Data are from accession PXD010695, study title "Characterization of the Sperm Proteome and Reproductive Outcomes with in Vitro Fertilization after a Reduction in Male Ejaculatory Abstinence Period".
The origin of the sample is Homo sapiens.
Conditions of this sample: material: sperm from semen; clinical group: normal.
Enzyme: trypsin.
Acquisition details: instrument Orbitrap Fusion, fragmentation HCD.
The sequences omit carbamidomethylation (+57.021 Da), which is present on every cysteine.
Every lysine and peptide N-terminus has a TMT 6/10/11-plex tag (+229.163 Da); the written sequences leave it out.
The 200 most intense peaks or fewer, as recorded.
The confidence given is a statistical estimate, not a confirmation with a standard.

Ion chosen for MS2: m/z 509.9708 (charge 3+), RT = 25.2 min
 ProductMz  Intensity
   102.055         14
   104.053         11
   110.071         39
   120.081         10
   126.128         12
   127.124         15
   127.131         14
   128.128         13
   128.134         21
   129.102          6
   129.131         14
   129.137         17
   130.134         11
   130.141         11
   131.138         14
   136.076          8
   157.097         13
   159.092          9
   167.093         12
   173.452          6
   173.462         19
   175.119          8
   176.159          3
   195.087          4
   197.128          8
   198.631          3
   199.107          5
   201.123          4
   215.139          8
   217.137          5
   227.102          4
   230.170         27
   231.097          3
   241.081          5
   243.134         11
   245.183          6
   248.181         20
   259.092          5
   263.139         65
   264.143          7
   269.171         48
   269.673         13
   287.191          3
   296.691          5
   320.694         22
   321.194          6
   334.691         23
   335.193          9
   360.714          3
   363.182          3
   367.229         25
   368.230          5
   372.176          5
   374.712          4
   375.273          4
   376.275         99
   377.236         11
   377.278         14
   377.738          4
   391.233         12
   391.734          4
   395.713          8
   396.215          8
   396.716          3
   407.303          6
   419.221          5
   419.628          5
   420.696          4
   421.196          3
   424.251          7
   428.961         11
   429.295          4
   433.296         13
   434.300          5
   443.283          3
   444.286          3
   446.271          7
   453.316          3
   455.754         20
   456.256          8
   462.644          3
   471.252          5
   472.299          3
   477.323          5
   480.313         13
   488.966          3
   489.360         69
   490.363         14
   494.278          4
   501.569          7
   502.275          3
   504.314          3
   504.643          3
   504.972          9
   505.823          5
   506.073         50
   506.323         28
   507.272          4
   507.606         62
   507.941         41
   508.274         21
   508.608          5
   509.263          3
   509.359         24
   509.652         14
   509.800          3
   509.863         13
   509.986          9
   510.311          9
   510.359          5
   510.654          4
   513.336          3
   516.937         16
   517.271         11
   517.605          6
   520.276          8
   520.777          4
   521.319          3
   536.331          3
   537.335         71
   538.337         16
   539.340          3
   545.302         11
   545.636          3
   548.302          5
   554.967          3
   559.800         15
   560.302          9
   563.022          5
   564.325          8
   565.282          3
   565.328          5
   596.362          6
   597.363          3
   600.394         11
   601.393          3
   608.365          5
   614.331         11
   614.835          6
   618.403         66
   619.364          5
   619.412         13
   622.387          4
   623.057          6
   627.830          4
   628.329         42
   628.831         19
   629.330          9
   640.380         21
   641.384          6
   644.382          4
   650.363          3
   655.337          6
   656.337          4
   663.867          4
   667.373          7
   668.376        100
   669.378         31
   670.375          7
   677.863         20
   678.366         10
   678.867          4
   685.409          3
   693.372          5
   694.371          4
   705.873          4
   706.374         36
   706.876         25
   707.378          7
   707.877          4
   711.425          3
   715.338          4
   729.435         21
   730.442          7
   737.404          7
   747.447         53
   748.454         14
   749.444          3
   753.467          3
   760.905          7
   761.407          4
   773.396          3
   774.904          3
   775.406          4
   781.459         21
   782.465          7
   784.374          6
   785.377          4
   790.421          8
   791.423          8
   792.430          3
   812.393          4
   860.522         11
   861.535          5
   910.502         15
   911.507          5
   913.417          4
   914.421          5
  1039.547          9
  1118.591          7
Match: HLGMLEELK - very strong
Modified residues: only the fixed ones
Molecular formula: C63[13C]8H120N14[15N]2O18S
Calculated monoisotopic mass: 1526.8896 Da
Cleavages seen: 8 of 8
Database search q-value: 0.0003
From protein: Cilia- and flagella-associated protein 184 (CFAP184, Q2M329)
Location: 287-295
Species: Homo sapiens
Neutral mass: 1526.891 Da
Residues the ladder does not order: none
Matched peaks: 102.055 is imm. E, 104.053 is imm. M, 110.071 is imm. H, 126.128 is reporter ion, 127.124 is reporter ion, 127.131 is reporter ion, 128.128 is reporter ion, 128.134 is reporter ion, 129.131 is reporter ion, 129.137 is reporter ion, 130.134 is reporter ion, 130.141 is reporter ion, 131.138 is reporter ion, 215.139 is int. LE-28, 230.170 is whole tag, 231.097 is int. EE-28, 241.081 is int. EE-18, 243.134 is int. LE, 245.183 is y2^2+, 259.092 is int. EE, 269.171 is b3^2+, 269.673 is b3^2+ iso1, 334.691 is b4^2+, 335.193 is b4^2+ iso1, 367.229 is b1, 368.230 is b1 iso1, 372.176 is int. LEE, 376.275 is y1, 377.278 is y1 iso1, 391.233 is b5^2+, 391.734 is b5^2+ iso1, 455.754 is b6^2+, 456.256 is b6^2+ iso1, 480.313 is b2, 489.360 is y2, 490.363 is y2 iso1, 520.276 is b7^2+, 520.777 is b7^2+ iso1, 537.335 is b3, 538.337 is b3 iso1, 539.340 is b3 iso2, 600.394 is y3-18, 601.393 is y3-18 iso1, 618.403 is y3, 619.412 is y3 iso1, 640.380 is a4, 641.384 is a4 iso1, 650.363 is b4-18, 668.376 is b4, 669.378 is b4 iso1, 729.435 is y4-18, 730.442 is y4-18 iso1, 747.447 is y4, 748.454 is y4 iso1, 753.467 is a5, 781.459 is b5, 782.465 is b5 iso1, 860.522 is y5, 910.502 is b6, 911.507 is b6 iso1, 1039.547 is b7